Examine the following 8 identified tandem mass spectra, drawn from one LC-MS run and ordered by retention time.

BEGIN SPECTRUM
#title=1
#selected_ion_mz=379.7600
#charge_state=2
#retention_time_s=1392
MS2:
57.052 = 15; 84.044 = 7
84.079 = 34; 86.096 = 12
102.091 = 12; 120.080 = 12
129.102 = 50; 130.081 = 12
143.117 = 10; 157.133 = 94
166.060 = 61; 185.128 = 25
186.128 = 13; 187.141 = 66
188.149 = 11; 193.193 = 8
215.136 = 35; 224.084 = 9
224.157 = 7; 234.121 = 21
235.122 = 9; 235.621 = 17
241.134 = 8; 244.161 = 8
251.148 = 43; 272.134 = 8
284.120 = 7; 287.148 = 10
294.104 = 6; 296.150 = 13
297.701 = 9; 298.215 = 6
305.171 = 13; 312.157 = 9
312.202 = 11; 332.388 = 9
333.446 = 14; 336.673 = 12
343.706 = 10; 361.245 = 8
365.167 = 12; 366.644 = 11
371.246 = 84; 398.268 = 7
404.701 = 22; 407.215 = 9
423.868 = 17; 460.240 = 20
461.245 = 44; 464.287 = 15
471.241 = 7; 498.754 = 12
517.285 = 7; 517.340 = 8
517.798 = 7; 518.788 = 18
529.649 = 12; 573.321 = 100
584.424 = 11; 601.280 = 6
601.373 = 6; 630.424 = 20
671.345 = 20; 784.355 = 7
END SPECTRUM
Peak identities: 361.25 [y3 +TIK], 517.34 [y5 +GV], 630.42 [y6 +L], 129.10 [y1-H2O], 297.70 [b6-H2O++], 371.25 [p-NH3++], 86.10 [immonium L/I]
Sequences that fit:
1) KLGVTIK: 90%
Elemental formula: C35H67N9O9; Mass error: -1.0 ppm; Explained intensity: 16%; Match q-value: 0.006; Order not fixed by the main ion series: G3-V4, T5-K7

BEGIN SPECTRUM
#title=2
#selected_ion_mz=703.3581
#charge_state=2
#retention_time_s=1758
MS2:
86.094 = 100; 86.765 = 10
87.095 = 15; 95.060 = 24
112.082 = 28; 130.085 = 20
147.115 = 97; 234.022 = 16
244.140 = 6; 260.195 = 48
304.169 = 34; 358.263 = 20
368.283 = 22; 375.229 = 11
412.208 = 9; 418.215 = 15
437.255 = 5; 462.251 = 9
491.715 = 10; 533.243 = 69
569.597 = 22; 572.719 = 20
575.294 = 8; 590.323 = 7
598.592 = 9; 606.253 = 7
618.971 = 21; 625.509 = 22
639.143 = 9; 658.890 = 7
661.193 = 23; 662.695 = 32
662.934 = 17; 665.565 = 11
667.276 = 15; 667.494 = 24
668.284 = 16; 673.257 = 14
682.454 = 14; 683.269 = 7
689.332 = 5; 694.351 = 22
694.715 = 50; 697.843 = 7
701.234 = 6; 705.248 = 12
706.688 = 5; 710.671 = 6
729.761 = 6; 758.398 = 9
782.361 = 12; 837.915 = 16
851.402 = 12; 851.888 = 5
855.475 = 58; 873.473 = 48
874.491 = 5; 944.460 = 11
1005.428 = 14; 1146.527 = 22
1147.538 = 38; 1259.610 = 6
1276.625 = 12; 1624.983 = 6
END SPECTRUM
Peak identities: 147.12 [y1 +K], 260.20 [y2 +I], 375.23 [y3 +D], 462.25 [y4 +S], 590.32 [y5 +Q], 873.47 [y8 +PSV], 418.22 [b3 +RFN], 533.24 [b4 +D], 944.46 [b8], 1146.53 [b10 +SD], 1259.61 [b11 +I], 130.09 [y1-NH3], 758.40 [y7-H2O], 855.48 [y8-H2O], 694.35 [p-H2O++], 86.09 [immonium L/I]
Sequences that fit:
1) RFNDPSVQSDIK: 99%
Elemental formula: C60H96N18O21; Mass error: +1.4 ppm; Explained intensity: 44%; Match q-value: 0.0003; Order not fixed by the main ion series: R1-N3, P5-V7

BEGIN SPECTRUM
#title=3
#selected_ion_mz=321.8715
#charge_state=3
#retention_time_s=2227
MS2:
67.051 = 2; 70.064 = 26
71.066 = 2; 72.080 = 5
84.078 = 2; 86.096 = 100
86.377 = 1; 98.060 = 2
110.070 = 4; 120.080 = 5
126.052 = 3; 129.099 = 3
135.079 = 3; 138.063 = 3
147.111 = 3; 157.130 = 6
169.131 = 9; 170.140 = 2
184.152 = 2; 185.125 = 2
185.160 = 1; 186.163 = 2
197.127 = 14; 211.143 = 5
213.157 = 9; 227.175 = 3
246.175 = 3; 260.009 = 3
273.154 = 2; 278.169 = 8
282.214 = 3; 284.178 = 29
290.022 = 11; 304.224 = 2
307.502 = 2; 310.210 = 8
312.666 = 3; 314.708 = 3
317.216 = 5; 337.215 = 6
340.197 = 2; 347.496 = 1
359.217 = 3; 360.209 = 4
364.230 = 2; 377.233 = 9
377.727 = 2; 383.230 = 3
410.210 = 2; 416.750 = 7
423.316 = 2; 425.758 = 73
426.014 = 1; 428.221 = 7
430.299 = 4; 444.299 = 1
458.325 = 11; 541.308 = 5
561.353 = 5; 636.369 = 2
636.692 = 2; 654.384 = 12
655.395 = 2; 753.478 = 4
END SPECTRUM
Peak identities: 147.11 [y1 +K], 428.22 [y4 +HSG], 541.31 [y5 +L], 654.38 [y6 +L], 377.23 [y7++ +V], 425.76 [y8++ +P], 211.14 [b2 +IP], 310.21 [b3 +V], 337.22 [b6++ +LLH], 273.15 [y3-H2O], 410.21 [y4-H2O], 636.37 [y6-H2O], 416.75 [y8-H2O++], 282.21 [a3], 169.13 [internal-PV-CO], 197.13 [internal-PV], 213.16 [internal-VL], 227.18 [internal-LL], 364.23 [internal-LLH], 70.06 [immonium P], 72.08 [immonium V], 86.10 [immonium L/I], 110.07 [immonium H], 71.07 [immonium P isotope]
Sequences that fit:
1) IPVLLHSGK: 99%
Elemental formula: C45H78N12O11; Mass error: +1.4 ppm; Explained intensity: 67%; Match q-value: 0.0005; Order not fixed by the main ion series: S7-G8

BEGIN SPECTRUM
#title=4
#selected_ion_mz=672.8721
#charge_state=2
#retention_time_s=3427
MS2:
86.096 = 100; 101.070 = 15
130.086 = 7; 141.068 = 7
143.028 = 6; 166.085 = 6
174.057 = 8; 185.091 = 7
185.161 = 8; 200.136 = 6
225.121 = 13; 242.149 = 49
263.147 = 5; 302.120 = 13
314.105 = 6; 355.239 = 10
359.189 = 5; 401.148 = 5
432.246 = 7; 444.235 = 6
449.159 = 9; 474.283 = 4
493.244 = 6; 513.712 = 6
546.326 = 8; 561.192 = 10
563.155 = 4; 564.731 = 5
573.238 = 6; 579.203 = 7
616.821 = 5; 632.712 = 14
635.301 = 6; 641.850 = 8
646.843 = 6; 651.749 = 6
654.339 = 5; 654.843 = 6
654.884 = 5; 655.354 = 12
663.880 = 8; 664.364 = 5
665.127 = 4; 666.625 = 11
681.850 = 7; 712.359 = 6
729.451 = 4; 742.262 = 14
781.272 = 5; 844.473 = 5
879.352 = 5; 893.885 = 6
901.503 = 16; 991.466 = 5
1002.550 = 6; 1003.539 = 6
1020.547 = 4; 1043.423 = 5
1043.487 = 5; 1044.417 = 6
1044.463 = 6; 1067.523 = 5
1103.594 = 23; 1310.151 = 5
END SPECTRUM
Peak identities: 474.28 [y4], 729.45 [y7 +LAA], 844.47 [y8 +D], 901.50 [y9 +G], 1002.55 [y10 +T], 1103.59 [y11 +T], 242.15 [b2 +IQ], 130.09 [y1-NH3], 225.12 [b2-NH3], 712.36 [b7-NH3], 1067.52 [b11-H2O], 663.88 [p-H2O++], 664.36 [p-NH3++], 86.10 [immonium L/I], 101.07 [immonium Q]
Sequences that fit:
1) IQTTGDLAADVLK: 99%
Elemental formula: C58H101N15O21; Mass error: +0.0 ppm; Explained intensity: 45%; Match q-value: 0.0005; Order not fixed by the main ion series: I1-Q2, L7-A9, D10-K13

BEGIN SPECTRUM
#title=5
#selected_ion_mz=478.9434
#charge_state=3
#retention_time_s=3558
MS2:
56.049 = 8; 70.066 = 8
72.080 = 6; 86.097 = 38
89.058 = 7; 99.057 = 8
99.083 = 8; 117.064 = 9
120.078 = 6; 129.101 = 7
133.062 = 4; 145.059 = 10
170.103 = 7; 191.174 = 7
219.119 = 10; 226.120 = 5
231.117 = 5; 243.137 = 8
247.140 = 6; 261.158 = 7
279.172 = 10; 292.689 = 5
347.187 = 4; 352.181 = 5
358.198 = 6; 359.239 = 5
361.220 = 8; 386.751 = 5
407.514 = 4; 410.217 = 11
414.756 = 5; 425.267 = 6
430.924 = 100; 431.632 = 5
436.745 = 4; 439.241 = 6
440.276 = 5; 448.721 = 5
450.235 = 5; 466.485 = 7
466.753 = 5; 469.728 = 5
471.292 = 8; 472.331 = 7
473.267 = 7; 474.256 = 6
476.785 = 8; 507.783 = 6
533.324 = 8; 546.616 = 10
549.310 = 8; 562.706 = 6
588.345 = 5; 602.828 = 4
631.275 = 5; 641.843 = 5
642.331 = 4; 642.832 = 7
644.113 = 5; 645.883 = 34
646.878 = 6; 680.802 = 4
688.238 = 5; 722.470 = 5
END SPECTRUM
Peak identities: 359.24 [y3 +ALR], 472.33 [y4 +I], 722.47 [y6 +LH], 476.79 [y8++ +ET], 533.32 [y9++ +L], 645.88 [y11++ +PQ], 430.92 [y11+++], 145.06 [b2 +GS], 588.35 [y10-H2O++], 117.06 [a2], 473.27 [p-NH3+++], 70.07 [immonium P], 86.10 [immonium L/I]
Sequences that fit:
1) GSPQLETLHIALR: 98%
Elemental formula: C63H107N19O19; Mass error: +6.5 ppm; Explained intensity: 44%; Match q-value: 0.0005; Order not fixed by the main ion series: G1-S2, P3-Q4, E6-T7, L8-H9, A11-R13

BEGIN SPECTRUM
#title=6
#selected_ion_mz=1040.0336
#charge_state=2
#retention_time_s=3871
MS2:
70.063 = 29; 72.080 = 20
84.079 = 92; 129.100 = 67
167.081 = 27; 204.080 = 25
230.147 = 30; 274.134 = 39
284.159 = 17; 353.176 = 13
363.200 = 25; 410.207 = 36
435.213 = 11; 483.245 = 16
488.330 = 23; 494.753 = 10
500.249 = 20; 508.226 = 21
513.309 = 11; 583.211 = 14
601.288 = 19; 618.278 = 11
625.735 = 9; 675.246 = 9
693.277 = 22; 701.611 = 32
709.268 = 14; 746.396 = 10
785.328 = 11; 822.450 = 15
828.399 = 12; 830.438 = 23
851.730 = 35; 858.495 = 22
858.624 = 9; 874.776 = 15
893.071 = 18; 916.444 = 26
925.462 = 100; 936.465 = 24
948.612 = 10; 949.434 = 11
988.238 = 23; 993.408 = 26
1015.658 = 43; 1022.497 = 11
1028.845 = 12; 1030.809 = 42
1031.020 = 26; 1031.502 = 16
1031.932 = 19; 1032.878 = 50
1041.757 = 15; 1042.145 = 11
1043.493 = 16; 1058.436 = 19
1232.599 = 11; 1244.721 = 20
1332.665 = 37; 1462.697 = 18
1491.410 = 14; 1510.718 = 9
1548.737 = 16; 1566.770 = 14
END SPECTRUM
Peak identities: 858.50 [y7], 1332.67 [y11], 1566.77 [y13 +SF], 925.46 [y16++ +PSV], 230.15 [b2 +TK], 513.31 [b5 +PSV], 1462.70 [b13], 1548.74 [y13-H2O], 916.44 [y16-H2O++], 830.44 [b8-H2O], 1031.02 [p-H2O++], 1031.50 [p-NH3++], 284.16 [internal-PSV], 70.06 [immonium P], 72.08 [immonium V], 84.08 [immonium K-NH3]
Sequences that fit:
1) TKPSVSFTDEEIQELTVR: 90%
Elemental formula: C90H147N23O33; Mass error: -0.2 ppm; Explained intensity: 34%; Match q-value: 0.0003; Order not fixed by the main ion series: T1-K2, P3-V5, S6-F7, T8-E11, I12-Q13, E14-R18

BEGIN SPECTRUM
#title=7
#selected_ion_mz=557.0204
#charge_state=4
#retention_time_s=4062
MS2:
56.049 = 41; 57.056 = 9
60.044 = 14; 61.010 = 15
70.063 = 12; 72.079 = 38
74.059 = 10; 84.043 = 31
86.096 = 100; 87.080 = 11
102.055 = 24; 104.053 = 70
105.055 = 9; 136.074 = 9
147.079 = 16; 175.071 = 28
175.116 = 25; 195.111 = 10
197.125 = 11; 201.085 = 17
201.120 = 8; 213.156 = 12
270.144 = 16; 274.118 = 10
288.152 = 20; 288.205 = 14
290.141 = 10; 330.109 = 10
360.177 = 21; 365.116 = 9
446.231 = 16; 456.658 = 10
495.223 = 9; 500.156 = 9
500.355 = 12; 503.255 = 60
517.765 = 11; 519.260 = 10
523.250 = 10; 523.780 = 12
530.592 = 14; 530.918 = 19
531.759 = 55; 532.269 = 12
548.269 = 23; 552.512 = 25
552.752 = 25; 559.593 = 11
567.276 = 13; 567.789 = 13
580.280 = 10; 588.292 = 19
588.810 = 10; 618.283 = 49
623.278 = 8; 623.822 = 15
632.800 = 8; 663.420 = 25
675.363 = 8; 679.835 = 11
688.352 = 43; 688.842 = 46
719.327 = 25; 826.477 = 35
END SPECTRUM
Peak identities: 175.12 [y1 +R], 290.14 [y2 +D], 195.11 [y3++ +V], 446.23 [y4 +G], 503.26 [y5 +G], 618.28 [y6 +D], 719.33 [y7 +T], 531.76 [b9++], 588.29 [b10++ +I], 623.82 [b11++ +A], 688.35 [b12++ +E], 623.28 [y12-NH3++], 523.25 [b9-NH3++], 679.84 [b12-NH3++], 552.51 [p-H2O++++], 552.75 [p-NH3++++], 197.13 [internal-PV], 201.09 [internal-AE], 70.06 [immonium P], 72.08 [immonium V], 74.06 [immonium T], 84.04 [immonium E-H2O], 86.10 [immonium L/I], 102.06 [immonium E], 104.05 [immonium M], 105.06 [immonium M isotope]
Sequences that fit:
1) DHEKPVQEVIAEMTDGGVDR: 99%
Elemental formula: C92H149N27O35S; Mass error: +4.3 ppm; Explained intensity: 56%; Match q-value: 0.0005; Order not fixed by the main ion series: D1-V9

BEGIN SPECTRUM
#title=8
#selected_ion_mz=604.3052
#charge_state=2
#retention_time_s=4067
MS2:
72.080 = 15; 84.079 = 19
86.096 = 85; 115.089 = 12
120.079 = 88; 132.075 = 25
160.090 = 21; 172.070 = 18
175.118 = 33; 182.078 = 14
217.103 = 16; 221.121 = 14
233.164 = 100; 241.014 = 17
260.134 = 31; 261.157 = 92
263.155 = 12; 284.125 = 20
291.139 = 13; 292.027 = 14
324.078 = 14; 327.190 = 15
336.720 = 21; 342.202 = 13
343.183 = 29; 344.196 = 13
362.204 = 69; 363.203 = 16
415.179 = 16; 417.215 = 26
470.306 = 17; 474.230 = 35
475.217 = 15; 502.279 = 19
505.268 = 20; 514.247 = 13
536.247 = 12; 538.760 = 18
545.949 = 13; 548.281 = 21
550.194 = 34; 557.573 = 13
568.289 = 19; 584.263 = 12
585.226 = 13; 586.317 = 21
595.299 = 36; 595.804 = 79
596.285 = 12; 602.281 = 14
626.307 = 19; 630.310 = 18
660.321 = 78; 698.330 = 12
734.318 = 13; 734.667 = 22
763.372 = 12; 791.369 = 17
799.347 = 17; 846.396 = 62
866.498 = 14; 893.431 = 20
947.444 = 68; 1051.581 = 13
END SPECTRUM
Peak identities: 175.12 [y1 +R], 417.22 [y3 +NQ], 660.32 [y5 +GW], 846.40 [y6 +W], 947.44 [y7 +T], 474.23 [y7++], 261.16 [b2 +LF], 362.20 [b3 +T], 548.28 [b4 +W], 791.37 [b6 +GW], 538.76 [y8-H2O++], 344.20 [b3-H2O], 233.16 [a2], 595.30 [p-H2O++], 86.10 [immonium L/I], 120.08 [immonium F]
Sequences that fit:
1) LFTWGWNQR: 98%
Elemental formula: C58H78N16O13; Mass error: +2.0 ppm; Explained intensity: 49%; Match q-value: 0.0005; Order not fixed by the main ion series: L1-F2, G5-W6, N7-Q8

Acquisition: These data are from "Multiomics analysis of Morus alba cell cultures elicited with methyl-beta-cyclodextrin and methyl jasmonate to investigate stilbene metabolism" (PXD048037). Origin (species): Morus alba. Conditions of this sample: material: suspension culture cells; extract: total protein, phenol extraction, tryptic digest; treatment: control (unelicited); time: 72 h. Protein digestion was performed with trypsin. Instrument: 6550 iFunnel Q-TOF LC/MS; fragmentation: CID.